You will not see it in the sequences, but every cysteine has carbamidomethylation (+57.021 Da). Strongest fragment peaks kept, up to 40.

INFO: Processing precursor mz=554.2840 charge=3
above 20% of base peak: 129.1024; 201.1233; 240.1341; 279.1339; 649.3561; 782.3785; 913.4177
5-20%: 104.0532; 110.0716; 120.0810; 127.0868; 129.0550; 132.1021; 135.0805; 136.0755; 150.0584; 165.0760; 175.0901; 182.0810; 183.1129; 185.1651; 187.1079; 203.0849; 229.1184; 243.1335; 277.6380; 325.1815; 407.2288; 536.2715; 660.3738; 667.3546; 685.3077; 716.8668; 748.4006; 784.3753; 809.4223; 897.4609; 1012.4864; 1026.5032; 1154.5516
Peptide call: DLPRQGDMVLEKPY
Posterior probability: 99%
PTMs: none
Precursor error: +0.7 ppm
Matched intensity: 56%
Protein: Mitochondrial inner membrane m-AAA protease component AFG3L2 (AFG3L2, Q9Y4W6)
Protein positions: 676-689
Observed mass: 1659.830 Da
Matched peaks:
mz,ion
201.1233,a2
279.1339,y2
782.3785,b7
913.4177,b8
649.3561,y5
716.8668,y12++
407.2288,y3
104.0532,immonium M
536.2715,y4
685.3077,PRQGDM internal
229.1184,b2
136.0755,immonium Y
1012.4864,b9
325.1815,y5++
243.1335,LE internal
667.3546,b6
182.0810,y1

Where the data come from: The sample is from Homo sapiens. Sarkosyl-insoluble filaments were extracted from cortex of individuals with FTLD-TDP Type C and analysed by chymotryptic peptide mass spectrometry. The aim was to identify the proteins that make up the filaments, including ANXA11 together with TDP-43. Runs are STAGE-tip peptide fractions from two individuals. Conditions of this sample: material: prefrontal cortex, sarkosyl-insoluble filament extract; clinical group: FTLD-TDP type C; extract: sarkosyl-insoluble, chymotrypsin digest; fraction: 3. Digestion: chymotrypsin. Measured on Q Exactive Plus (HCD).